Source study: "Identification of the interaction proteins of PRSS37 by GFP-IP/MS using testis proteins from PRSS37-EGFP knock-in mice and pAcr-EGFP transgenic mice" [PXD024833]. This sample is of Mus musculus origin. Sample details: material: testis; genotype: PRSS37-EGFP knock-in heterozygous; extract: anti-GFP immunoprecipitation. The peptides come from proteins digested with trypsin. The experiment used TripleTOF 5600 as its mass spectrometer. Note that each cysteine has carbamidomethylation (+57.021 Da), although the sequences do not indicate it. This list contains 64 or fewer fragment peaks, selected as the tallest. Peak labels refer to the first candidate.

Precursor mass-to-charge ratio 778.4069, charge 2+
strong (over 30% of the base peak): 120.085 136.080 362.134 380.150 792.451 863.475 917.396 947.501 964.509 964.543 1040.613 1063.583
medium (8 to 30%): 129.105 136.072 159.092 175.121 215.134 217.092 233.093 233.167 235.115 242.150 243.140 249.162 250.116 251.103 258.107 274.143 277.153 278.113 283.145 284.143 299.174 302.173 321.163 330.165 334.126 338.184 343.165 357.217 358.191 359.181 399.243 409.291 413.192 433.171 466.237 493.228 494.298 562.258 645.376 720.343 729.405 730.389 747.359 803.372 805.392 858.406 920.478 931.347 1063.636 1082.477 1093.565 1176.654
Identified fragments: y1 (175.121), b2-H2O (233.093), b2 (251.103), internal SEL (330.165), b3-H2O (362.134), b3 (380.150), y3-NH3 (399.243), b4 (493.228), y5 (645.376), y6 (792.451), y7 (863.475), y8-NH3 (947.501), y8 (964.509), y9 (1063.583), y10 (1176.654)
Best match: YSELVTAFQTLQR
Confidence: near certain
Competing matches: -
Monoisotopic mass: 1554.8042 Da
Precursor mass error: -3.2 ppm
Explained intensity: 33%
Bond coverage: 8 of 12
Protein match: Golgin subfamily A member 4 (Golga4, Q91VW5)
Residues: 178-190
Species: Mus musculus
Measured neutral mass: 1554.799 Da